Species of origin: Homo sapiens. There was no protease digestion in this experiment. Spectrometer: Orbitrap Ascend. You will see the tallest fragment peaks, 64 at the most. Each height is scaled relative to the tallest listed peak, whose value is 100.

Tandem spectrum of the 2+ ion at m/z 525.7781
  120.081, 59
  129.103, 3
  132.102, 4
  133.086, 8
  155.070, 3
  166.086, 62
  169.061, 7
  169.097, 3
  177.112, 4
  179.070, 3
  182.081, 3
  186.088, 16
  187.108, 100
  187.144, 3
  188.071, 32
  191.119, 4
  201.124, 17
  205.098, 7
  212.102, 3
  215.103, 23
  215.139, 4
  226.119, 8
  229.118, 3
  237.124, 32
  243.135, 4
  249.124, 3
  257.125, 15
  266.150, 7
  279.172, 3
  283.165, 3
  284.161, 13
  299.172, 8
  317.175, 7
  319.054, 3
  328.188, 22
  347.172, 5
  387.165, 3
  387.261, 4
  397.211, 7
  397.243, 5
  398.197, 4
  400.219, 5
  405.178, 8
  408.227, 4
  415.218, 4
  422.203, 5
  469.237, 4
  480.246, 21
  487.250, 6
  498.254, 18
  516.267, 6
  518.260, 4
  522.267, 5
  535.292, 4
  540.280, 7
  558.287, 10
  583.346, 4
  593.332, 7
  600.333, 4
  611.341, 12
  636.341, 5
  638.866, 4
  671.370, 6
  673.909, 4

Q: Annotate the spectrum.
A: a2 = 187.11, y1 = 166.09, immonium F = 120.08, y2 = 237.12, b2 = 215.10, b3 = 328.19, b5-H2O = 498.25, IS internal = 201.12, GQ internal = 186.09, GQA internal = 257.13, b6-H2O = 611.34, IGQ internal = 299.17, y4-NH3 = 405.18, b4-H2O = 397.21, b5 = 516.27, y4 = 422.20, TIGQ internal = 400.22, y6 = 636.34, y3-H2O = 347.17, TI internal = 215.14, b4 = 415.22, y5-NH3 = 518.26, y5 = 535.29, TI-CO internal = 187.14

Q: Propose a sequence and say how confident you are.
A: DVISTIGQAF [99%]

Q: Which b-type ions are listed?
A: b2, b3, b4 and b5.